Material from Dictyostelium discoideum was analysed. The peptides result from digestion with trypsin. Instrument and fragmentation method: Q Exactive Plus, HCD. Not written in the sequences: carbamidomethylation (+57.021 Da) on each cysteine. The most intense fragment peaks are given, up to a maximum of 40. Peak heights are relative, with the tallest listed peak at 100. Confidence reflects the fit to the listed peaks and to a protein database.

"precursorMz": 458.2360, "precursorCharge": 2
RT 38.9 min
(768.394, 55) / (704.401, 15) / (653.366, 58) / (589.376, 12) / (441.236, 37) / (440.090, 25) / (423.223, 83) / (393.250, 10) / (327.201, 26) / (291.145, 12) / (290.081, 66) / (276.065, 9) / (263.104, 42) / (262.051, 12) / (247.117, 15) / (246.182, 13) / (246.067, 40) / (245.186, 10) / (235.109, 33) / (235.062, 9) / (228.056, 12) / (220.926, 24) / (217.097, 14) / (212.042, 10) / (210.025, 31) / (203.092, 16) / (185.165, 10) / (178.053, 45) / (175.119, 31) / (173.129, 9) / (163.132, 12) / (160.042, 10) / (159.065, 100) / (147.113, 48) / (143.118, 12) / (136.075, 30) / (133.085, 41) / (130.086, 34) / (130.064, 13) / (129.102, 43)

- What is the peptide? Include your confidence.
  1) FDLM[Oxidation]FVK - very high, 99%

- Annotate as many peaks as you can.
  {"147.113": "y1 +K", "246.182": "y2 +V", "393.250": "y3 +F", "653.366": "y5 +LM[Oxidation]", "768.394": "y6 +D", "263.104": "b2 +FD", "129.102": "y1-H2O", "130.086": "y1-NH3", "589.376": "y5-CH4SO", "704.401": "y6-CH4SO", "235.109": "a2"}

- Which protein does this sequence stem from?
  Tubulin alpha chain (tubA, P32255), residues 404 to 410.

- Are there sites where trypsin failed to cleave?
  Zero missed sites.

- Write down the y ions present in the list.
  y1, y2, y3, y5 and y6.

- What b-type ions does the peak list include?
  b2.